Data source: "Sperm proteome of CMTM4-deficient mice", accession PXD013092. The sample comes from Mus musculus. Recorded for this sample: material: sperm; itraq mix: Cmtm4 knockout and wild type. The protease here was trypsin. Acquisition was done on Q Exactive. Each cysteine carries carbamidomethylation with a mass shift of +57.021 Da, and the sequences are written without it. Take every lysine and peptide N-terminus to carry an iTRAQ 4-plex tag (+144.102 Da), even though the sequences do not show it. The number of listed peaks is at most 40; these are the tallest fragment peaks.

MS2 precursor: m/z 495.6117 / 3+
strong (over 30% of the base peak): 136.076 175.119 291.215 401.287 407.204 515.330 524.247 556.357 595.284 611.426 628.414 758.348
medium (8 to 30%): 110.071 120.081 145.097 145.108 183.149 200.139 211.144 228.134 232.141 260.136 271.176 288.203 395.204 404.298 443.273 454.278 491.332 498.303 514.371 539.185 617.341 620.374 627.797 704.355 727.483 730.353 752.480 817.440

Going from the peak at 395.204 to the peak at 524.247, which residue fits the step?
The gap comes to 129.043. The residue that fits is glutamate (E), residue mass 129.043.

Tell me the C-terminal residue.
R, that is, arginine.

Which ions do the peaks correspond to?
[(175.119, "y1"), (288.203, "y2"), (401.287, "y3"), (515.330, "y4"), (628.414, "y5"), (727.483, "y6"), (232.141, "b1"), (395.204, "b2"), (524.247, "b3"), (595.284, "b4"), (758.348, "b5"), (271.176, "y2-NH3"), (498.303, "y4-NH3"), (730.353, "a5"), (200.139, "int LN-CO"), (228.134, "int LN"), (136.076, "immonium Y"), (145.108, "cleaved tag")]

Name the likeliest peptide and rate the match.
  SYEAYVLNIIR: 99%

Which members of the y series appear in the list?
y1, y2, y3, y4, y5 and y6.

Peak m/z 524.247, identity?
The signal at m/z 524.247 is annotated b3: the first 3 residues (SYE), charge 1+.

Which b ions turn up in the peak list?
b1, b2, b3, b4 and b5.

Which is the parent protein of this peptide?
Sodium/potassium-transporting ATPase subunit beta-1 (Atp1b1, P14094), residues 97 to 107.